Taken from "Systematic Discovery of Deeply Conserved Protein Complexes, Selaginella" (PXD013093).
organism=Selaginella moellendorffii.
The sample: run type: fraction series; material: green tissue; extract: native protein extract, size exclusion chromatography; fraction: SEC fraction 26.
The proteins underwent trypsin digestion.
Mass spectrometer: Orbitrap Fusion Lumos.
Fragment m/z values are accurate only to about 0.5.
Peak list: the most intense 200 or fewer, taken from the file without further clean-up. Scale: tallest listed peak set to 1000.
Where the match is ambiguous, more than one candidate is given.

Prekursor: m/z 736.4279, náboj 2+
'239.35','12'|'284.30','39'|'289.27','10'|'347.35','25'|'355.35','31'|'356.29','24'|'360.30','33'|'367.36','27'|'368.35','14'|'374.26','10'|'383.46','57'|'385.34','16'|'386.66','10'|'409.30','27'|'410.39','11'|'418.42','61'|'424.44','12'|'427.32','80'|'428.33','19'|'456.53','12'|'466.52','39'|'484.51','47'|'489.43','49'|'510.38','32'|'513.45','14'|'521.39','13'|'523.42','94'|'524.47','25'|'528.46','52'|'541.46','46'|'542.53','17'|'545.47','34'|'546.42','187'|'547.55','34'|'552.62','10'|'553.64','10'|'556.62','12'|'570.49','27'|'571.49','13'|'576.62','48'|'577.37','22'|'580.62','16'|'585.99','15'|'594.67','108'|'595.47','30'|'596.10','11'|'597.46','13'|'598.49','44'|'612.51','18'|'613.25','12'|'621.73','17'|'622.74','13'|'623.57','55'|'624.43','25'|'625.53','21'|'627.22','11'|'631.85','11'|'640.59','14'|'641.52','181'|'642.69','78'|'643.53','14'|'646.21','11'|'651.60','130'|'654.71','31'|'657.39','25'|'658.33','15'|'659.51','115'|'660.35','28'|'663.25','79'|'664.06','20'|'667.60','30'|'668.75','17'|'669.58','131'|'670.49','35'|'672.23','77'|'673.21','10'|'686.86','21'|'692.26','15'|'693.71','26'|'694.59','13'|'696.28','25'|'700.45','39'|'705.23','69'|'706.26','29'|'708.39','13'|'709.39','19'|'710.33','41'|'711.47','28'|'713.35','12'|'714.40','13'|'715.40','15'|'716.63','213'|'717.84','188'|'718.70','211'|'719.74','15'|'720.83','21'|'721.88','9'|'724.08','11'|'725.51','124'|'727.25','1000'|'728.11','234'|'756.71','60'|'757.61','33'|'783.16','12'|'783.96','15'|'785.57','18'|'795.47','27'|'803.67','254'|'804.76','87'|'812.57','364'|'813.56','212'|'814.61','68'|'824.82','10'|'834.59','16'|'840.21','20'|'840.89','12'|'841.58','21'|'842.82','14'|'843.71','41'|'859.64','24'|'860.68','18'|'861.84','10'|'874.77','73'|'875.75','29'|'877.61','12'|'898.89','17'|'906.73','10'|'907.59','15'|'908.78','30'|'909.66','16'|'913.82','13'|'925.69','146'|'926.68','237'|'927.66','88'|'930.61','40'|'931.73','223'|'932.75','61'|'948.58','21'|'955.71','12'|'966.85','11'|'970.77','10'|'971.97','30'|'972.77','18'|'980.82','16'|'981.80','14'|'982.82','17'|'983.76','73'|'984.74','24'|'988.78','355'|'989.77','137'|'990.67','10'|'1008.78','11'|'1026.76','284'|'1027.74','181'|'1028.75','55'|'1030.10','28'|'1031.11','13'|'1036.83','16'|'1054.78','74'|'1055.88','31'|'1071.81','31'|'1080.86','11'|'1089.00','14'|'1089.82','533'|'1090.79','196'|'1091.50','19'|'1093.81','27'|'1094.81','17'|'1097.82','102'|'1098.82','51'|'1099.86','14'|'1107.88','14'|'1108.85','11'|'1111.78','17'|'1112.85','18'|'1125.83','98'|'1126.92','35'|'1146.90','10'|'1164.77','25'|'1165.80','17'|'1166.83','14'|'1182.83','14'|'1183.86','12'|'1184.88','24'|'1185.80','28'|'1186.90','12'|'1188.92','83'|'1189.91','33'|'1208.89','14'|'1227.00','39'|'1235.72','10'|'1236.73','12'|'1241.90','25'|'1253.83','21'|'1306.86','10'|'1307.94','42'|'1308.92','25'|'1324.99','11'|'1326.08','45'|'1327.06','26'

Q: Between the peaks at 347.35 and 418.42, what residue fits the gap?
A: The spacing of 71.07 matches alanine (A), whose residue mass is 71.04.

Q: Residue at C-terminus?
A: K, that is, lysine.

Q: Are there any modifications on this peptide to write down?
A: No, nothing to report.

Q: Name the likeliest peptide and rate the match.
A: VALVTGGASGIGAATVK (0.99)

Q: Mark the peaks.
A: b3 284.30 | y3 347.35 | a4 355.35 | b4 383.46 | y4 418.42 | b5 484.51 | y5 489.43 | b6-18 523.42 | b6-18 isotope 524.47 | y6-18 528.46 | b6 541.46 | b6 isotope 542.53 | y6 546.42 | y6 isotope 547.55 | a7 570.49 | b7 598.49 | y7-18 or a8 641.52 | b8-18 or y15(2+) 651.60 | y7 659.51 | y7 isotope 660.35 | b8 669.58 | b8 isotope 670.49 | y8 716.63 | precursor-18(2+) 727.25 | b9 756.71 | b9 isotope 757.61 | y9 803.67 | y9 isotope 804.76 | y10 874.77 | y10 isotope 875.75 | b11-18 908.78 | b11-18 isotope 909.66 | b11 926.68 | b11 isotope 927.66 | y11 931.73 | y11 isotope 932.75 | b12 983.76 | b12 isotope 984.74 | y12 988.78 | y12 isotope 989.77 | a13 1026.76 | b13 1054.78 | b13 isotope 1055.88 | y13-18 1071.81 | y13 1089.82 | y13 isotope 1090.79 | a14 1097.82 | b14 1125.83 | b14 isotope 1126.92 | y14 1188.92 | y14 isotope 1189.91 | b16-18 1307.94 | b16-18 isotope 1308.92

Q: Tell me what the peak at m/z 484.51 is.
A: For m/z 484.51, the assignment is b5: the first 5 residues (VALVT), charge 1+.

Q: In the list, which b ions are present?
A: b3, b4, b5, b6, b7, b8, b9, b11, b12, b13 and b14.